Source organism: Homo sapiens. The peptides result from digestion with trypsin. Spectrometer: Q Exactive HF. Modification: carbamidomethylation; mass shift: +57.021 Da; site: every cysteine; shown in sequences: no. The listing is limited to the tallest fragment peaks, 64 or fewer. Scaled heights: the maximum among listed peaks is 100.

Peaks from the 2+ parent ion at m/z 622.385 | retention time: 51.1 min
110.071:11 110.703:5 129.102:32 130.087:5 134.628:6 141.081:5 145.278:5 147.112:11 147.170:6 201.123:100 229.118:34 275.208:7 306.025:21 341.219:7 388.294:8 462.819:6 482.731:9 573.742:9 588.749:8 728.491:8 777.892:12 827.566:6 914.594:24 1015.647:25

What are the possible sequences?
{"DLTSVNILLKK": "almost certain, 99%"}

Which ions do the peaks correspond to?
- y1, 147.112
- y2, 275.208
- y3, 388.294
- y6, 728.491
- y7, 827.566
- y8, 914.594
- y9, 1015.647
- b2, 229.118
- y1-H2O, 129.102
- y1-NH3, 130.087
- a2, 201.123
- internal-NIL, 341.219

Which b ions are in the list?
b2.